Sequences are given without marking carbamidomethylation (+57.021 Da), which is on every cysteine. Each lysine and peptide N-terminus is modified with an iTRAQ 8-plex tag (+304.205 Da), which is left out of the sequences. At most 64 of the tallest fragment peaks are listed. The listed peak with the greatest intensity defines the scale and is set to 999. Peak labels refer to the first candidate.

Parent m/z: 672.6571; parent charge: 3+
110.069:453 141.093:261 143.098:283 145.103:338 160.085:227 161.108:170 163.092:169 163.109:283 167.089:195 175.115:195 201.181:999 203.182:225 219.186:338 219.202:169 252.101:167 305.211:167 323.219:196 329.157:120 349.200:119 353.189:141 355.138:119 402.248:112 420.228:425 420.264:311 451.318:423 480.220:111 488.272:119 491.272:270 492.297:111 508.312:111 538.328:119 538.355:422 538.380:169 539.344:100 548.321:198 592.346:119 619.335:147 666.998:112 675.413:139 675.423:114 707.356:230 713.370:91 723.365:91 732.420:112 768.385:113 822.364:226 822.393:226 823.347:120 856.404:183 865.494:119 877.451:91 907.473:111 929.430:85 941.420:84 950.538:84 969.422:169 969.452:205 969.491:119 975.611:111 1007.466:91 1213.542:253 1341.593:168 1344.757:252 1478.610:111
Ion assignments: [(110.069, "immonium H"), (451.318, "y1"), (538.355, "y2"), (491.272, "b2"), (1213.542, "b8"), (707.356, "b4"), (822.393, "b5"), (969.452, "b6"), (1341.593, "b10"), (305.211, "tag ion"), (675.413, "y3"), (666.998, "precursor-NH3³⁺"), (732.420, "y4"), (1478.610, "b11")]
Putative peptide: DATDDFEDAGHSK
Estimated confidence: 99%
Could also be: none
Modified residues: only the fixed ones; Error: -9.8 ppm; Share of listed intensity explained: 27%; Bond coverage: 9 of 12

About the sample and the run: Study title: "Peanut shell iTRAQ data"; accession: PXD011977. Sampled organism(s): Arachis hypogaea. Experimental condition: run type: fraction series; material: shell; extract: high-pH reversed-phase peptide fraction; itraq channels: mixed treatment conditions. Protein digestion was performed with trypsin. These spectra were measured on TripleTOF 5600.